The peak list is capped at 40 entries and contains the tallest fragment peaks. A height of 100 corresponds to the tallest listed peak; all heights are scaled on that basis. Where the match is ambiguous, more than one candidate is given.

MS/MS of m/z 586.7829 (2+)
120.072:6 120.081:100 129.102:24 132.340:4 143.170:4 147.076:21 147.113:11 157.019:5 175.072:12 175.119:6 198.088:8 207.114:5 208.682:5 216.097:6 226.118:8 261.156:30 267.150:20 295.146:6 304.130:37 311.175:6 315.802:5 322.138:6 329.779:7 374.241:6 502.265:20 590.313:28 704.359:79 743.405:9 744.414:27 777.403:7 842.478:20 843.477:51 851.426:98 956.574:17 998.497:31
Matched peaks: [(120.081, "Imm-F"), (129.102, "y(1)-18"), (147.076, "a(2)"), (147.113, "y(1)"), (175.072, "b(2)"), (261.156, "y(2)"), (267.150, "internal FF-28"), (295.146, "internal FF"), (304.130, "b(3)-18"), (322.138, "b(3)"), (374.241, "y(3)"), (590.313, "y(5)"), (704.359, "y(6)"), (851.426, "y(7)"), (998.497, "y(8)")]
Proposed peptides: {"SSFFNSEINK": "99%"}
Mods: none
Chemical formula: C52H77N13O18
Precursor error: +0.3 ppm
Intensity explained: 69%
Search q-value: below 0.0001
Source protein: Protein KIAA0100 (LOC113508804, A0A7E5X3C0)
Measured neutral mass: 1171.551 Da

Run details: Species listed for the study: Spodoptera frugiperda and Trichoplusia ni. Recorded for this sample: strain: High Five; material: cells; extract: tryptic peptides, high pH reversed-phase prefractionated; method: MaxQuant Andromeda peak list, HCD FTMS. The digesting enzyme was trypsin. Peaks come from MaxQuant's processed lists, in which most multiply charged fragments are given as 1+.